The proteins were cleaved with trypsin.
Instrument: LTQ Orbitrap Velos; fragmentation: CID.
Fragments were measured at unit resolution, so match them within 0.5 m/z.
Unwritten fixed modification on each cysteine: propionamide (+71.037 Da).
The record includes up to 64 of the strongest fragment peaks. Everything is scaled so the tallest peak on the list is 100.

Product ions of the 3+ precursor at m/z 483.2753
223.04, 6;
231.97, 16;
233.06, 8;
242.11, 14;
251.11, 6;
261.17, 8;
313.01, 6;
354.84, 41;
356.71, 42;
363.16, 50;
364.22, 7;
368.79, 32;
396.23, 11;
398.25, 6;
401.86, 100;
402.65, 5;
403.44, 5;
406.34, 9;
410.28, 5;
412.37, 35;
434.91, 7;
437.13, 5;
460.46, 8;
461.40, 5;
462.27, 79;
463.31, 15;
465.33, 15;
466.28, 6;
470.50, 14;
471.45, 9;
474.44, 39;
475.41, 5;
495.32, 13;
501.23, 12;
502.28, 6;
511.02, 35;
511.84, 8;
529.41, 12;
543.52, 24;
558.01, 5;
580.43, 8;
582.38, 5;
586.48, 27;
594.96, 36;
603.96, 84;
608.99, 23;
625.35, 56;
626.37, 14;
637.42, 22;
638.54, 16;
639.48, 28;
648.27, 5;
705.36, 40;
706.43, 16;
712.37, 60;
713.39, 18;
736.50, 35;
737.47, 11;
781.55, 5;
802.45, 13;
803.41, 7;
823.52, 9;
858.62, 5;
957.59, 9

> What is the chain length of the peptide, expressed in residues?
A total of 14 residues.

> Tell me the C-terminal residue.
Residue: arginine (R).

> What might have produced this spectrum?
- IKPAVAGVSYVMGR: secure, 99%

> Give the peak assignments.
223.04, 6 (none);
231.97, 16 (none);
233.06, 8 (none);
242.11, 14 (b2);
251.11, 6 (none);
261.17, 8 (none);
313.01, 6 (none);
354.84, 41 (none);
356.71, 42 (y6²⁺);
363.16, 50 (y3);
364.22, 7 (y3 13C);
368.79, 32 (b8²⁺);
396.23, 11 (none);
398.25, 6 (none);
401.86, 100 (none);
402.65, 5 (none);
403.44, 5 (none);
406.34, 9 (y7²⁺);
410.28, 5 (b4);
412.37, 35 (b9²⁺);
434.91, 7 (y8²⁺);
437.13, 5 (none);
460.46, 8 (none);
461.40, 5 (none);
462.27, 79 (y4);
463.31, 15 (y4 13C);
465.33, 15 (none);
466.28, 6 (none);
470.50, 14 (y9²⁺);
471.45, 9 (none);
474.44, 39 (none);
475.41, 5 (none);
495.32, 13 (none);
501.23, 12 (none);
502.28, 6 (none);
511.02, 35 (none);
511.84, 8 (none);
529.41, 12 (none);
543.52, 24 (b11²⁺);
558.01, 5 (none);
580.43, 8 (b6);
582.38, 5 (none);
586.48, 27 (none);
594.96, 36 (none);
603.96, 84 (y12²⁺);
608.99, 23 (b12²⁺);
625.35, 56 (y5);
626.37, 14 (y5 13C);
637.42, 22 (b7);
638.54, 16 (none);
639.48, 28 (none);
648.27, 5 (none);
705.36, 40 (none);
706.43, 16 (none);
712.37, 60 (y6);
713.39, 18 (y6 13C);
736.50, 35 (b8);
737.47, 11 (b8 13C);
781.55, 5 (none);
802.45, 13 (none);
803.41, 7 (none);
823.52, 9 (b9);
858.62, 5 (none);
957.59, 9 (none)

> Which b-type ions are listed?
b2, b4, b6, b7, b8, b9, b11 and b12.

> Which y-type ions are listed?
y3, y4, y5, y6, y7, y8, y9 and y12.

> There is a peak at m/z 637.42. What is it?
The identity of the m/z 637.42 peak is b7: the first 7 residues (IKPAVAG), charge 1+.